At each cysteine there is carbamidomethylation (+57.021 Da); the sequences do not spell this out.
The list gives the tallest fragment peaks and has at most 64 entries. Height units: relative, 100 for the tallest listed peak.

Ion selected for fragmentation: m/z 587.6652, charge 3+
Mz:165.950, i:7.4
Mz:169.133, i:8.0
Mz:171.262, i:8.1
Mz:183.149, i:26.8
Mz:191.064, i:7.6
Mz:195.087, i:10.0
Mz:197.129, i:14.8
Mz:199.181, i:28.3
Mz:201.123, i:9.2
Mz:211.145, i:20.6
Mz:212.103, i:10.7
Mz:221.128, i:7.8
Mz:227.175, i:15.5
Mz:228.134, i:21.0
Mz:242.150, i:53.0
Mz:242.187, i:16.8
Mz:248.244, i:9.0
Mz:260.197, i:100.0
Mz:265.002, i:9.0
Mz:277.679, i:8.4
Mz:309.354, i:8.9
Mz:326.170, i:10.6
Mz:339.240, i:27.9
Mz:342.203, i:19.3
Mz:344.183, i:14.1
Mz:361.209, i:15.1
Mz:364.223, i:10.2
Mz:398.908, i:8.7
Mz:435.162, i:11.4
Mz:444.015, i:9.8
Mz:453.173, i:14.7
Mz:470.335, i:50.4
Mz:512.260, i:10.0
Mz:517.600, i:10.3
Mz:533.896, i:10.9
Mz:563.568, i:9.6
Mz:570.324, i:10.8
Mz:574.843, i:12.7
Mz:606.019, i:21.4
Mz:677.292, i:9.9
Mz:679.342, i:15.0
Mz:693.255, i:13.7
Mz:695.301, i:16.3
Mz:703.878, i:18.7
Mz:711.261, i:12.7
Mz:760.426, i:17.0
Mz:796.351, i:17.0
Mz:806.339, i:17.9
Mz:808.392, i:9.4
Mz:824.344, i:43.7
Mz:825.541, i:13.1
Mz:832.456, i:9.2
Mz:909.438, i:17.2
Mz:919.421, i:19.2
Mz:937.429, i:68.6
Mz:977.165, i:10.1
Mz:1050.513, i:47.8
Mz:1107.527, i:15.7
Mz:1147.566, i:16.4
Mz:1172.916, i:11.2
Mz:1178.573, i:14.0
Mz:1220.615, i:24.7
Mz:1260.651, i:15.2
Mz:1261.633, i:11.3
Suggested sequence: AGLLEEGHEELLPIKL - 0.90
Modified residues: none | Elemental formula: C80H133N19O25 | Precursor mass error: +1.0 ppm | Backbone bonds with an ion: 7 of 15 | Source protein: Nucleolar complex protein 3 homolog (C37H5.5, P91136) | Species: Caenorhabditis elegans | Residues whose order the peaks leave open: A1-L3, G7-E9, E10-L11, P13-I14, K15-L16
Fragment matches: 242.15 b3, 242.19 y2-H2O, 260.20 y2, 339.24 internal PIK, 453.17 internal EEGH, 470.34 y4, 574.84 y10++, 703.88 y12++, 760.43 y13++, 825.54 y7, 1178.57 b11

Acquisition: Derived from Caenorhabditis elegans. The sample: strain: syp-4::ha(ie29); gfp::cosa-1(meIs8); genotype: HA-tagged SYP-4, GFP-tagged COSA-1; material: meiotic nuclei from germline; time: young adult (48 hours after L1); medium: peptone-enriched nematode growth medium with E. coli OP50; treatment: bait: anti-HA antibody (SYP-4::HA); extract: anti-HA immunoprecipitation, in-gel digestion. Protein digestion was performed with chymotrypsin.